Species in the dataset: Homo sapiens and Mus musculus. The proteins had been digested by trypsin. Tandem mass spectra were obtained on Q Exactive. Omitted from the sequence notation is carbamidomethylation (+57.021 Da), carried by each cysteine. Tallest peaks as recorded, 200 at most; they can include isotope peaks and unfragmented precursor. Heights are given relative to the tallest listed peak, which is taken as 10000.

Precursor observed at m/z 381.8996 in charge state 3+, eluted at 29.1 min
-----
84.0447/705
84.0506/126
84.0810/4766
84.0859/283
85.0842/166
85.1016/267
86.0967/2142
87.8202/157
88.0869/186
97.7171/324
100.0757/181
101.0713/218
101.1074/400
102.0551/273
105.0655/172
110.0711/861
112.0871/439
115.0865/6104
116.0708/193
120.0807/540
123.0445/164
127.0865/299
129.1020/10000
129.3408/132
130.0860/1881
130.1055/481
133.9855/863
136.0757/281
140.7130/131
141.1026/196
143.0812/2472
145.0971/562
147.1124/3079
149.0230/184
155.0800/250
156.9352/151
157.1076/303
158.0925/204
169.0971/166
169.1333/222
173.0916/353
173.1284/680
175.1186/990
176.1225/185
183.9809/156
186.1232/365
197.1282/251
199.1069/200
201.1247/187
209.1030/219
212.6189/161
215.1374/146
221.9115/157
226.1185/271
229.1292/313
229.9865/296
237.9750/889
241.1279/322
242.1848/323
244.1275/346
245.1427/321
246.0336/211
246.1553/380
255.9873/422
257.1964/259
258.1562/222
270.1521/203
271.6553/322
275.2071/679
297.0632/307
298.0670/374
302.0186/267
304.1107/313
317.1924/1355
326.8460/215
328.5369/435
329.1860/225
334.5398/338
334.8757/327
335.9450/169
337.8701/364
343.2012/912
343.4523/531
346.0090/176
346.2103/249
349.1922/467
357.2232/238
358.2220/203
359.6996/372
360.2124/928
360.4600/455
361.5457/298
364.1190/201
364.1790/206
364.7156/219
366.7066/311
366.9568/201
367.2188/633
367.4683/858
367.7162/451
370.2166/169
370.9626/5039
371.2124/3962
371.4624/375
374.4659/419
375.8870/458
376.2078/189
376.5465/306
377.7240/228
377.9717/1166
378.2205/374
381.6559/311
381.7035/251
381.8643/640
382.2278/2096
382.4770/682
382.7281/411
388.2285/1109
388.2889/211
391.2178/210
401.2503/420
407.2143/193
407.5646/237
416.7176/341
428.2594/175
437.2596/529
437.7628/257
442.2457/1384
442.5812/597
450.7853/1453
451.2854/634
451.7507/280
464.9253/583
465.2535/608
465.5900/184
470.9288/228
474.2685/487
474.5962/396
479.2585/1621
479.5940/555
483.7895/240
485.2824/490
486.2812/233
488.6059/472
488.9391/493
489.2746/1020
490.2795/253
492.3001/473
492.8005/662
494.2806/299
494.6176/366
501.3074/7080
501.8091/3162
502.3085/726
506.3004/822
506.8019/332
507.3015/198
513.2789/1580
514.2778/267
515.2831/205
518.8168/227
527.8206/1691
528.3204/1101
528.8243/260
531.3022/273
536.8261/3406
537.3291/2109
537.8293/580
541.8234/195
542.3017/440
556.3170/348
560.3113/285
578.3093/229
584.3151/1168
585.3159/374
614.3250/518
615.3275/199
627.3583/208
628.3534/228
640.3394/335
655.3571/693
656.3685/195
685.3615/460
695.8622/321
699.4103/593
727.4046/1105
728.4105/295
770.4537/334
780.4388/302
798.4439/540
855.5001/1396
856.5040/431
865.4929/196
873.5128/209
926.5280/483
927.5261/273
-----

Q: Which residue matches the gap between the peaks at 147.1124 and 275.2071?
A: The residue matching the gap of 128.0947 is lysine (K), residue mass 128.0950.

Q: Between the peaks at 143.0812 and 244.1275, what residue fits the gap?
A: The gap is 101.0463, which matches threonine (T), residue mass 101.0477.

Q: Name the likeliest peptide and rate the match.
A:
1) AATVREQLKK | high

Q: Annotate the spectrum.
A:
mz,ion
147.1124,y1
275.2071,y2
388.2889,y3
401.2503,y6++
450.7853,y7++
501.3074,y8++
334.5398,y8+++
536.8261,y9++
358.2220,y9+++
143.0812,b2
244.1275,b3
129.1020,y1-H2O
130.0860,y1-NH3
257.1964,y2-H2O
492.3001,y8-H2O++
527.8206,y9-H2O++
226.1185,b3-H2O
115.0865,a2
357.2232,internal TVR
428.2594,internal ATVR
84.0447,immonium E-H2O
84.0810,immonium K-NH3
86.0967,immonium L/I
101.0713,immonium Q
101.1074,immonium K
102.0551,immonium E
112.0871,immonium R-NH3
85.0842,immonium K-NH3 isotope
130.1055,y1-H2O isotope
334.8757,y8+++ isotope
451.2854,y7++ isotope
501.8091,y8++ isotope
502.3085,y8++ 2nd isotope
528.3204,y9-H2O++ isotope
528.8243,y9-H2O++ 2nd isotope
537.3291,y9++ isotope
537.8293,y9++ 2nd isotope
Probably mixed in: TRPSAAATAAAR/3 at m/z 381.88, with y1 175.1186, y2 246.1553, b2 258.1562, y3 317.1924, y4 388.2285, y5 489.2746, b5 513.2789, y6 560.3113, b6 584.3151